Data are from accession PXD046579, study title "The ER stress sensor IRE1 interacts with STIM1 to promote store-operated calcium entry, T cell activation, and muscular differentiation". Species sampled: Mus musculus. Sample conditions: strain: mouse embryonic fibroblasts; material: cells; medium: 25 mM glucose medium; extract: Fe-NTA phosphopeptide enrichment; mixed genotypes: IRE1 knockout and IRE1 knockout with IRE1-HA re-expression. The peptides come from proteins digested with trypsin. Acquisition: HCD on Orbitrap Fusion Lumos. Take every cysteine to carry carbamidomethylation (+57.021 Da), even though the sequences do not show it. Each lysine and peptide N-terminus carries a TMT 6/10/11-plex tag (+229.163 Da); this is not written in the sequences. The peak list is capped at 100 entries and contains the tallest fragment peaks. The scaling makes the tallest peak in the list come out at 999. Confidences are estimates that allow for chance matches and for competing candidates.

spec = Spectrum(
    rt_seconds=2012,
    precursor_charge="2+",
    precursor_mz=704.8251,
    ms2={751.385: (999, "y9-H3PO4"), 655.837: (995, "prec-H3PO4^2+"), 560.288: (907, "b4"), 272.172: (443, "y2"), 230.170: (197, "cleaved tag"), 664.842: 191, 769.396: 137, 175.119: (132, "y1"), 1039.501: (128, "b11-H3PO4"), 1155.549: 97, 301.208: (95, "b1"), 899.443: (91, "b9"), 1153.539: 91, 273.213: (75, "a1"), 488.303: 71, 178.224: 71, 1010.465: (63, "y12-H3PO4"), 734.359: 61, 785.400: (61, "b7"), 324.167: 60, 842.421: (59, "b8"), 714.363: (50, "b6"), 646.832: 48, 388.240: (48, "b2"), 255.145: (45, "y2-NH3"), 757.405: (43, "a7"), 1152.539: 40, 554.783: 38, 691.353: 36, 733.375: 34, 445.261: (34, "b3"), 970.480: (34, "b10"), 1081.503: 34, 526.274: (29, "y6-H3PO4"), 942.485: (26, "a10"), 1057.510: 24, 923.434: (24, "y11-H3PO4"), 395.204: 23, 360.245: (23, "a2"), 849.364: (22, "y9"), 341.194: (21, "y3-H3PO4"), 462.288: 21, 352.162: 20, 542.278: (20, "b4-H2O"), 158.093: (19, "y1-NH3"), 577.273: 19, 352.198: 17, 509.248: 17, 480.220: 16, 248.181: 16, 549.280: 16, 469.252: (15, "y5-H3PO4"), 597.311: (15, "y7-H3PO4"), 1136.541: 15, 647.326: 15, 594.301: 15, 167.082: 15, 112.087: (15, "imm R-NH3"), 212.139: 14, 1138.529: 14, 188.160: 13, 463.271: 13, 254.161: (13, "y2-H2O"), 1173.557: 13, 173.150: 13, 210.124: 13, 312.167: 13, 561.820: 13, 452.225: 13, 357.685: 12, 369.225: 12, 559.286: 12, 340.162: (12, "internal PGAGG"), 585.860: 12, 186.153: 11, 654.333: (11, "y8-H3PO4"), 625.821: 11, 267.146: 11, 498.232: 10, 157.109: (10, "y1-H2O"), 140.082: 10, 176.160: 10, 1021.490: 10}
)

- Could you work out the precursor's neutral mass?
  First m/z − 1.00728, then × 2: 1407.636 Da.

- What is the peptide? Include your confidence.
  ASGDPGAGGAS[+79.9663]PR (99%)

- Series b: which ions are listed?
  b1, b2, b3, b4, b6, b7, b8, b9 and b10.

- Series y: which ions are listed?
  y1, y2 and y9.

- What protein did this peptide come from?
  Putative RNA-binding protein 15B (Rbm15b, Q6PHZ5), residues 97 to 109.

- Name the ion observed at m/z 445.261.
  The peak at m/z 445.261 comes from b3, that is, the first 3 residues (ASG), charge 1+.